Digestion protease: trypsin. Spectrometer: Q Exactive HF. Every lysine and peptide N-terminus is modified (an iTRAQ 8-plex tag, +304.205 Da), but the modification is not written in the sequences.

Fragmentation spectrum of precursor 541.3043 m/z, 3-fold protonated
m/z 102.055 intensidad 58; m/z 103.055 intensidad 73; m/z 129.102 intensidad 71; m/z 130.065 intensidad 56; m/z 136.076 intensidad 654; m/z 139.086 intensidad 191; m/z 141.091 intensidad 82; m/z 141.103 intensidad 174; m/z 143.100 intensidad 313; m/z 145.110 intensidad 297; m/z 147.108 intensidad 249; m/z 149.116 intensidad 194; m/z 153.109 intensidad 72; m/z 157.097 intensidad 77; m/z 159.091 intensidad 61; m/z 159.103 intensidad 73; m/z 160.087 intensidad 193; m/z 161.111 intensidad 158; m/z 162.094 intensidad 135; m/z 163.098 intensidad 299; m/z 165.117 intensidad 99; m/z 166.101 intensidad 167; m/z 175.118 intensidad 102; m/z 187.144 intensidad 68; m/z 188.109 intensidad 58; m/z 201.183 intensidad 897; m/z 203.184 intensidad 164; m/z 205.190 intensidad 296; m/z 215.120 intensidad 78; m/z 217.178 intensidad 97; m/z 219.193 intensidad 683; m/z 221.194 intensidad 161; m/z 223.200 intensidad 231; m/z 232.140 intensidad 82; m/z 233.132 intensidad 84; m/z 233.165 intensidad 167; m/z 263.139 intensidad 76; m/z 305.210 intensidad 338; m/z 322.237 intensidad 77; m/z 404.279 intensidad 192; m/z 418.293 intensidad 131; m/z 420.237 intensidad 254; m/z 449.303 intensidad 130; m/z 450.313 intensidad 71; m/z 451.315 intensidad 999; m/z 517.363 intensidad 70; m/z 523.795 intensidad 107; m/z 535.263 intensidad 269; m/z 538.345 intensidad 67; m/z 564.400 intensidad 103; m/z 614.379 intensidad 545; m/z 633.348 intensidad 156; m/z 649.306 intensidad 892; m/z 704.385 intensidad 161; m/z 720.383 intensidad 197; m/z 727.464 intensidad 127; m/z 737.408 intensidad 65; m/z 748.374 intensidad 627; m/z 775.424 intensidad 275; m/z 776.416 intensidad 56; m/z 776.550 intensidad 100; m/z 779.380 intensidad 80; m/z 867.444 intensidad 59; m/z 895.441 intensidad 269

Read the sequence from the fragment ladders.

Converting the precursor at m/z 541.3043 (3+) to neutral mass gives 1620.891 Da.

y series, read from the C-terminus, starting from water plus a proton (19.018):
y1 451.315: +432.297 = K(+304.21)
y2 614.379: +163.064 = Y
y3 727.464: +113.085 = L/I
From the final y ion to the whole peptide (MH+): 894.43 = a gap that this step does not resolve

We read the b series from the N-terminus, starting from a proton (1.007):
b1 420.237: +419.230 = D with the terminal +304.21
b2 535.263: +115.026 = D
b3 649.306: +114.043 = N
b4 748.374: +99.068 = V
b5 895.441: +147.067 = F
Step from the final b ion to the whole peptide (MH+ - H2O): 708.45 = a gap that this step does not resolve

The peptide in the match is DDNVFIYK, at 1620.897 Da by calculation. The ladders do not distinguish L from I.

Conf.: 99%
Assignments: imm(Y) at 136.076 | cleaved tag at 305.210 | b1+ at 420.237 | y1+ at 451.315 | b2+ at 535.263 | y2+ at 614.379 | b3+ at 649.306 | a4+ at 720.383 | y3+ at 727.464 | b4+ at 748.374 | a5+ at 867.444 | b5+ at 895.441